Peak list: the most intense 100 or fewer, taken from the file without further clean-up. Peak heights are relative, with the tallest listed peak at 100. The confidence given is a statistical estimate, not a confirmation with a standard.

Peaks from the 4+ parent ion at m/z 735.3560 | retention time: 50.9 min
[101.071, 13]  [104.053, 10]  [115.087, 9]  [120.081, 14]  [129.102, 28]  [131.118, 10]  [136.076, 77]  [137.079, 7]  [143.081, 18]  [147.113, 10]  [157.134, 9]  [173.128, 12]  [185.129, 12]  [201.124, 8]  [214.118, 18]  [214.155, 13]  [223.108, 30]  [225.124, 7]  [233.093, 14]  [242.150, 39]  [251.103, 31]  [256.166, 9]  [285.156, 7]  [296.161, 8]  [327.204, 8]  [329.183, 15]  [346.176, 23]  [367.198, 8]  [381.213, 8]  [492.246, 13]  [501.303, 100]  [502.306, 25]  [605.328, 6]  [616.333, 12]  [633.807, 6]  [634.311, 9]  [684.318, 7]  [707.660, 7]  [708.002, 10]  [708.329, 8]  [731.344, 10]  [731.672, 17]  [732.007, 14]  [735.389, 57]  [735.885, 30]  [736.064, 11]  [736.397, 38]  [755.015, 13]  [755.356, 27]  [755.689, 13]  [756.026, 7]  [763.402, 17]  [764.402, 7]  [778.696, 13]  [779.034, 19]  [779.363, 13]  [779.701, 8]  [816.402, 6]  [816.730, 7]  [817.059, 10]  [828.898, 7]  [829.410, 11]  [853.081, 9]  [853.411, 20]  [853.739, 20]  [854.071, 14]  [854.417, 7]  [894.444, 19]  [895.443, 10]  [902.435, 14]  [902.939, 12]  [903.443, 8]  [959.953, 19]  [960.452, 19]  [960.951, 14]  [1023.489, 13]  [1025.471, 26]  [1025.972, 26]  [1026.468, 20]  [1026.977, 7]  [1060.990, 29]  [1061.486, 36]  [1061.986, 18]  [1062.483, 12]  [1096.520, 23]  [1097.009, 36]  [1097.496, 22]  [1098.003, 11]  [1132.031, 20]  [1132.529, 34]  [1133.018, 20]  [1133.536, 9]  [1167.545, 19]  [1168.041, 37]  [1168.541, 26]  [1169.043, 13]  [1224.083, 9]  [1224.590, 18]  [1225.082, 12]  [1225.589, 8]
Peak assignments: 101.071 is immonium Q, 104.053 is immonium M, 115.087 is internal AA-CO, 120.081 is immonium F, 129.102 is y1-H2O, 136.076 is immonium Y, 137.079 is immonium Y 13C, 143.081 is internal AA, 147.113 is y1, 157.134 is internal LA-CO, 173.128 is internal SL-CO, 185.129 is internal LA, 201.124 is internal SL, 214.118 is internal AAA, 223.108 is a2, 233.093 is b2-H2O, 242.150 is y5-H2O²⁺, 251.103 is b2, 256.166 is internal LAA, 285.156 is internal AAAA, 327.204 is internal LAAA, 329.183 is internal SLQ, 346.176 is b3-H2O, 492.246 is b4, 501.303 is y5, 502.306 is y5 13C, 605.328 is b5, 616.333 is y6, 633.807 is y11²⁺, 634.311 is y11²⁺ 13C, 707.660 is y18³⁺, 731.344 is y19³⁺, 731.672 is y19³⁺ 13C, 732.007 is y19³⁺ 13C2, 755.015 is y20³⁺, 755.356 is y13²⁺, 763.402 is y7, 764.402 is y7 13C, 778.696 is y21³⁺, 779.034 is y21³⁺ 13C, 779.363 is y21³⁺ 13C2, 779.701 is y21³⁺ 13C3, 816.402 is y22³⁺, 816.730 is y22³⁺ 13C, 817.059 is y22³⁺ 13C2, 828.898 is y14²⁺, 894.444 is y8, 895.443 is y8 13C, 902.435 is y15²⁺, 902.939 is y15²⁺ 13C, 903.443 is y15²⁺ 13C2, 959.953 is y16²⁺, 960.452 is y16²⁺ 13C, 960.951 is y16²⁺ 13C2, 1023.489 is y9, 1025.471 is y17²⁺, 1025.972 is y17²⁺ 13C, 1026.468 is y17²⁺ 13C2, 1026.977 is y17²⁺ 13C3, 1060.990 is y18²⁺, 1061.486 is y18²⁺ 13C, 1061.986 is y18²⁺ 13C2, 1062.483 is y18²⁺ 13C3, 1096.520 is y19²⁺, 1132.031 is y20²⁺, 1132.529 is y20²⁺ 13C, 1167.545 is y21²⁺, 1168.041 is y21²⁺ 13C, 1168.541 is y21²⁺ 13C2, 1169.043 is y21²⁺ 13C3, 1224.083 is y22²⁺, 1224.590 is y22²⁺ 13C, 1225.082 is y22²⁺ 13C2, 1225.589 is y22²⁺ 13C3
Peptide: YSLQLAAAAMDFFKDDKEMFDPASVK
ID confidence: 99%
Could also be: none found
Modifications: none
Molecular formula: C133H200N30O41S2
Theoretical neutral mass: 2937.3929 Da
Matched intensity: 76%
Bonds covered: 18 of 25
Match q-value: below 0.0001
Protein: Tetratricopeptide TPR_2 repeat protein (Amuc_0544, B2UP12)
Organism: Akkermansia muciniphila
Residues whose order the peaks leave open: Y1-S2, L3-Q4, K14-D15, D16-K17, P22-V25

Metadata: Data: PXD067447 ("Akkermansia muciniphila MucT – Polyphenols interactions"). The sample comes from Akkermansia muciniphila ATCC BAA-835. Digestion: trypsin. Mass spectrometer: Orbitrap Exploris 480. Fragmentation method: HCD.